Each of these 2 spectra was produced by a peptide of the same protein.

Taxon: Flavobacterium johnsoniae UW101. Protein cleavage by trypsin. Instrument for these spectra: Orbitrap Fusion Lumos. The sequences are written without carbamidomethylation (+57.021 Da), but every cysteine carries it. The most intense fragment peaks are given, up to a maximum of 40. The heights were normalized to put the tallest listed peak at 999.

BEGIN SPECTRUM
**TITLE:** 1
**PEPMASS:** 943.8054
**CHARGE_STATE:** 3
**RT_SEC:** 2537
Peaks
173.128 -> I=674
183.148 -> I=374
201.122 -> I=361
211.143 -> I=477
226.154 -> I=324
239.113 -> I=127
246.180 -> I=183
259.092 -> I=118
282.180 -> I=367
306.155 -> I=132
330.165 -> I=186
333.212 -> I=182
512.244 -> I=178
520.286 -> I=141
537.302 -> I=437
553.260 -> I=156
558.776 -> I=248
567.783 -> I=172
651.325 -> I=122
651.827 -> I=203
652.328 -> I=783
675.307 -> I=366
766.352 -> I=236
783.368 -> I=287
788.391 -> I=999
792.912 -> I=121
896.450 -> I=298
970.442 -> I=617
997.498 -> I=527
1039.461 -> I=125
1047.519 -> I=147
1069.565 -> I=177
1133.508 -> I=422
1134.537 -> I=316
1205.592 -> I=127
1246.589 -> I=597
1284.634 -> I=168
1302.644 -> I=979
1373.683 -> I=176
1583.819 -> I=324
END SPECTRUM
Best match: SIEEPKGNDYLPLAPAHTLMN[Deamidated]GFSVK
Assignment confidence: very strong
Assignments: 246.180 y2; 333.212 y3; 537.302 y5; 652.328 y6; 783.368 y7; 896.450 y8; 997.498 y9; 567.783 y10(2+); 1205.592 y11; 1302.644 y12; 651.827 y12(2+); 1373.683 y13; 1583.819 y15; 201.122 b2; 330.165 b3; 970.442 b9; 1133.508 b10; 1246.589 b11; 558.776 y10-H2O(2+); 1284.634 y12-H2O; 173.128 a2; 183.148 int. LP-CO; 211.143 int. LP; 226.154 int. PK; 239.113 int. HT; 259.092 int. EE; 282.180 int. PLA; 306.155 int. PAH; 512.244 int. PKGND; 520.286 int. PAHTL; 651.325 int. PAHTLM; 675.307 int. PKGNDY

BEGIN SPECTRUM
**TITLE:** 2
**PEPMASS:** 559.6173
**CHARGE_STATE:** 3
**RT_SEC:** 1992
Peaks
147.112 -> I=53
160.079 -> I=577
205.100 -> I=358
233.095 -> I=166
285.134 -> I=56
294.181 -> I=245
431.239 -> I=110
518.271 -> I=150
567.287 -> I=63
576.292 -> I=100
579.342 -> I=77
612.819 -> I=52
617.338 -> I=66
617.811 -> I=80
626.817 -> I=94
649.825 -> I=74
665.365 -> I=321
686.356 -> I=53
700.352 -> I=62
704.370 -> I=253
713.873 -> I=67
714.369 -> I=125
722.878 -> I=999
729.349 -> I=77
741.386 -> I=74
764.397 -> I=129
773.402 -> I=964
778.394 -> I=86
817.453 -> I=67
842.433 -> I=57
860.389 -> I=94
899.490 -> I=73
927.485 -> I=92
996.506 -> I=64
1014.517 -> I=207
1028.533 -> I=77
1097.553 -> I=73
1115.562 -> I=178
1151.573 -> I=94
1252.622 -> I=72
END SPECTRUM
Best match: MTN[Deamidated]GDRLAISVSHFK
Assignment confidence: very strong
Assignments: 147.112 y1; 294.181 y2; 431.239 y3; 518.271 y4; 617.338 y5; 704.370 y6; 817.453 y7; 579.342 y10(2+); 665.365 y12(2+); 722.878 y13(2+); 773.402 y14(2+); 233.095 b2; 860.389 b8; 686.356 y6-H2O; 713.873 y13-H2O(2+); 714.369 y13-NH3(2+); 764.397 y14-H2O(2+); 205.100 a2; 285.134 int. HF

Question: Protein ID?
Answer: TonB-dependent receptor (Fjoh_3901, A5FD15).

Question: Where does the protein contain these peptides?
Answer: MTNGDRLAISVSHFK (287-301), SIEEPKGNDYLPLAPAHTLMNGFSVK (612-637).

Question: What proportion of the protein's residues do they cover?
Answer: In residues: 41 of 734, or 6%.